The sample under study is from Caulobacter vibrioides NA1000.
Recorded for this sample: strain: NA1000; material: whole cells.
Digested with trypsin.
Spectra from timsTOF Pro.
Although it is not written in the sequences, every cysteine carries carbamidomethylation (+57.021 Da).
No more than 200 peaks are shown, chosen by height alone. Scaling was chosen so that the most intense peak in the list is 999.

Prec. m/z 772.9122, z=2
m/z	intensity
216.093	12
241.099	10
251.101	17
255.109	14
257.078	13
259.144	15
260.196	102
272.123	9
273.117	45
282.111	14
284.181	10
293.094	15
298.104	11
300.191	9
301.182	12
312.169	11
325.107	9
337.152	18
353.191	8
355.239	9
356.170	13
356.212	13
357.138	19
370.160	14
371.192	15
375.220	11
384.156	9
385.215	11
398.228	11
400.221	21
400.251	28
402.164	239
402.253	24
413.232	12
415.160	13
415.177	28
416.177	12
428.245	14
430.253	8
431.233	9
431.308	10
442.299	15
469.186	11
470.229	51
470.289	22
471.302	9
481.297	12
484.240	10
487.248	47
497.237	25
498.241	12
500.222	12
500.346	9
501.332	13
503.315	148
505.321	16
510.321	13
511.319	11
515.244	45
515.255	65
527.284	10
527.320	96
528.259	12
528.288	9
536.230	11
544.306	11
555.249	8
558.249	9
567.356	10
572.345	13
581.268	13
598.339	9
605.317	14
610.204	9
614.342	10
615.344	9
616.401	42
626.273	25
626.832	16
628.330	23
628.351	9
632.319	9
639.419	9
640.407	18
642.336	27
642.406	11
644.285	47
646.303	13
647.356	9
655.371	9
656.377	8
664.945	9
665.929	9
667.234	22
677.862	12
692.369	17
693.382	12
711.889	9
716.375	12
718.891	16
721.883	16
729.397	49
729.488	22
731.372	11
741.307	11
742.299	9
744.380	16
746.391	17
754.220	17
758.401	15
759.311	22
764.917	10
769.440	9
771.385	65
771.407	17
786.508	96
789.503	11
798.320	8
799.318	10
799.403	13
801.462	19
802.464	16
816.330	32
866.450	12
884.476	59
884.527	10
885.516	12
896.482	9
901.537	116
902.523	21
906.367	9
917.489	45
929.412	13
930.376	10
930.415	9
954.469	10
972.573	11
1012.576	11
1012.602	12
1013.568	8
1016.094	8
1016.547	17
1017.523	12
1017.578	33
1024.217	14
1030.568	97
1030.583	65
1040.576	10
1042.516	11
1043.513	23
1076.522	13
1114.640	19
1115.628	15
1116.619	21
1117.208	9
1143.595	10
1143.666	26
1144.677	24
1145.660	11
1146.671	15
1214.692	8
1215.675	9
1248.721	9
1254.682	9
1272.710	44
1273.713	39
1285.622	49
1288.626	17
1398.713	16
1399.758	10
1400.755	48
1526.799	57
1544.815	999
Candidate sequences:
1. SGQEIEDGLIKDIK, probability 99%
Calculated monoisotopic mass: 1543.8094 Da | Error: +0.3 ppm | Explained intensity: 55% | Cleavages seen: 13 of 13 | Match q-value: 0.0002 | From protein: TonB-dependent outer membrane channel HutA (hutA, A0A0H3CA06) | Location: 61-74 | Protein's organism: Caulobacter vibrioides | Termini: one end was not made by the enzyme | Residues the ladder does not order: none
Ions assigned: 255.109 = b3-H2O, 260.196 = y2, 273.117 = b3, 371.192 = internal-QEI, 375.220 = y3, 384.156 = b4-H2O, 402.164 = b4, 487.248 = a5, 497.237 = b5-H2O, 498.241 = b5-H2O isotope, 503.315 = y4, 515.244 = b5, 572.345 = y10^2+, 616.401 = y5, 626.273 = b6-H2O, 628.351 = y11-NH3^2+, 644.285 = b6, 692.369 = y12-NH3^2+, 729.397 = y13^2+, 729.488 = y6, 741.307 = b7-H2O, 742.299 = b7-NH3, 759.311 = b7, 786.508 = y7, 798.320 = b8-H2O, 799.318 = b8-NH3, 816.330 = b8, 901.537 = y8, 929.412 = b9, 930.415 = b9 isotope, 1012.576 = y9-H2O, 1030.583 = y9, 1042.516 = b10, 1143.666 = y10, 1144.677 = y10 isotope, 1254.682 = y11-H2O, 1272.710 = y11, 1273.713 = y11 isotope, 1285.622 = b12, 1398.713 = b13, 1400.755 = y12, 1544.815 = precursor